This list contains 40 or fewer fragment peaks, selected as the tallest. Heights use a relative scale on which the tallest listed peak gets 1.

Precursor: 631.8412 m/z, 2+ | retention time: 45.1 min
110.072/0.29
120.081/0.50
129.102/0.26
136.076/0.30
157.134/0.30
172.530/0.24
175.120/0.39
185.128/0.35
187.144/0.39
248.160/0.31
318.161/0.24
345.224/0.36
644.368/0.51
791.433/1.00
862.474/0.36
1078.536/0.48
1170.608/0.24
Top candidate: IASEAFLADVAR
Assignment confidence: 99%
Modified residues: none | Mass error: +0.9 ppm | Share of listed intensity explained: 65% | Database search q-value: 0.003
What each peak is: 120.081 = F immonium, 157.134 = a2, 175.120 = y1, 185.128 = b2, 345.224 = y3, 644.368 = y6, 791.433 = y7, 862.474 = y8, 1078.536 = y10

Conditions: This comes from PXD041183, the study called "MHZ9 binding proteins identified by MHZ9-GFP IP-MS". In terms of species, the sample is from Oryza sativa. The study identifies proteins that bind the rice protein MHZ9 by immunoprecipitation and mass spectrometry. Ethylene-treated etiolated seedlings expressing GFP-MHZ9 were to be compared with wild-type seedlings as negative control. The sample: material: etiolated seedlings; treatment: ethylene; dose: 10 μL/L; time: 8 h ethylene, 2-day-old seedlings; extract: GFP-Trap immunoprecipitation. The digest was prepared with trypsin. Mass spectrometer: Q Exactive.